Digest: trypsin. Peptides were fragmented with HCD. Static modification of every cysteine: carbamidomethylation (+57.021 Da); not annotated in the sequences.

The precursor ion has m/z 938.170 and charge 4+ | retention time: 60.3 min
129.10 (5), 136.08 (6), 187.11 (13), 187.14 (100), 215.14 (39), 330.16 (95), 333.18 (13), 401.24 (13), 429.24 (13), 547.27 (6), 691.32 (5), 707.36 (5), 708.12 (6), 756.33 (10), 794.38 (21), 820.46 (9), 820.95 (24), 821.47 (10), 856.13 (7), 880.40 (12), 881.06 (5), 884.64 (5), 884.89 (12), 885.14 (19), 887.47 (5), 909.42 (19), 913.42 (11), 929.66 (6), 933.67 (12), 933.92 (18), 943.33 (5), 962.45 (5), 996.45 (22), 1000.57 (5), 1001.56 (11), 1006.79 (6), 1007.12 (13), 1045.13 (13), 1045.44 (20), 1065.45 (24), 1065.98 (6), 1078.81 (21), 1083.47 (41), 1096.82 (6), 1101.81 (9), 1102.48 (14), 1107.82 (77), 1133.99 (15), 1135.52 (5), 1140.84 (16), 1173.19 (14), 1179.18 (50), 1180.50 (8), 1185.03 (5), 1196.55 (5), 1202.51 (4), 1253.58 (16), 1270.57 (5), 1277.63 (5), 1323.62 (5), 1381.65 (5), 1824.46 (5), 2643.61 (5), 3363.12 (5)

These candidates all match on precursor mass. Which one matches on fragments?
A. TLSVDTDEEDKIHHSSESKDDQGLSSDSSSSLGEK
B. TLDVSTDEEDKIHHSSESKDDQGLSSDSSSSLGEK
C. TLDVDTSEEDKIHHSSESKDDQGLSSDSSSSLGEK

Option B, TLDVSTDEEDKIHHSSESKDDQGLSSDSSSSLGEK.

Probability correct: 99%
Fragment assignments: 129.10 y1-H2O, 187.11 VS internal, 187.14 a2, 215.14 b2, 330.16 b3, 333.18 y3, 401.24 a4, 429.24 b4, 691.32 y14 2+, 707.36 y7, 756.33 y22 3+, 794.38 y8, 884.64 y33 4+, 884.89 y33 4+ isotope, 885.14 y33 4+ 2nd isotope, 909.42 y9, 933.67 precursor-H2O 4+, 933.92 precursor-NH3 4+, 996.45 y10, 1006.79 y28 3+, 1007.12 y28 3+ isotope, 1045.13 y29 3+, 1065.45 y21 2+, 1078.81 y30 3+, 1083.47 y11, 1107.82 y31 3+, 1133.99 y22 2+, 1140.84 y32 3+, 1179.18 y33 3+, 1185.03 b21 2+, 1196.55 y12, 1202.51 y23 2+, 1253.58 y13, 1381.65 y14